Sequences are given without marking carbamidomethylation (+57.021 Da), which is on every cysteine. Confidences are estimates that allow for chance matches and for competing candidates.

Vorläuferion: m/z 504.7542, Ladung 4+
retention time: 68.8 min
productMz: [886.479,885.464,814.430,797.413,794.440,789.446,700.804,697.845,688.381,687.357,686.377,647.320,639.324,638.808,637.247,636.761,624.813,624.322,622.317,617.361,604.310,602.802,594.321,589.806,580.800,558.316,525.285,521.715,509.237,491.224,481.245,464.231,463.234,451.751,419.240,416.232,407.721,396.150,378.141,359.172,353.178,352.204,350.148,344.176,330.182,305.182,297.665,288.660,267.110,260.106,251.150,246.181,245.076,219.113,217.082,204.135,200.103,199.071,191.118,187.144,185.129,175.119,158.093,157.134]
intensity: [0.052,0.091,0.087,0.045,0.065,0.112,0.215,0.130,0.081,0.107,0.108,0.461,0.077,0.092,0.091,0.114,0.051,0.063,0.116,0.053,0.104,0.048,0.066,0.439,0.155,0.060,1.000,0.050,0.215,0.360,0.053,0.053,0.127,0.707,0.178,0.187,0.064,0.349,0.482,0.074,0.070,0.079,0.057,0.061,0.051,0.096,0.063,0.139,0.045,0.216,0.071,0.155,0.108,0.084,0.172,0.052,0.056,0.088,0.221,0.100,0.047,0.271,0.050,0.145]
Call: EEHLLTN[+0.9840]EFAQQRPFR, confident
Theoretical neutral mass: 2014.9861 Da; Error: +0.8 ppm; Share of listed intensity explained: 71%; Backbone bonds with an ion: 11 of 15; From protein: Prolyl 4-hydroxylase alpha subunit Fe(2+) 2OG dioxygenase domain-containing protein (Rmet_2547, Q1LKA2); Observed mass: 2014.988 Da; Residues the ladder does not order: E1-H3, Q12-R13, P14-F15
Peak identities: y8++ at 525.285; y7++ at 451.751; b3-H2O at 378.141; y10++ at 647.320; y9++ at 589.806; b4-H2O at 491.224; b3 at 396.150; y1 at 175.119; internal FA-CO at 191.118; b4 at 509.237; y6++ at 416.232; y3 at 419.240; internal TN[+0.9840] at 217.082; y9-H2O++ at 580.800; y11++ at 697.845; b5 at 622.317; y5-NH3 at 686.377; internal N[+0.9840]E at 245.076; b5-H2O at 604.310; y10-NH3++ at 638.808; y7-NH3 at 885.464; internal TN[+0.9840]-H2O at 199.071; y6-NH3 at 814.430; internal FA at 219.113; y5++ at 352.204; internal HL at 251.150; b6-H2O++ at 353.178; a5 at 594.321; y6-NH3++ at 407.721; y4-NH3 at 558.316; internal AQ at 200.103; y1-NH3 at 158.093; internal EH at 267.110

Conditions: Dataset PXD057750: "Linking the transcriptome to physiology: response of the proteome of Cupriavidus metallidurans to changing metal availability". The sample analysed here came from Cupriavidus metallidurans CH34. Conditions of this sample: medium: Tris-buffered mineral salt medium with sodium gluconate. Protease: trypsin. Tandem mass spectra were obtained on Orbitrap Exploris 480 by means of HCD fragmentation.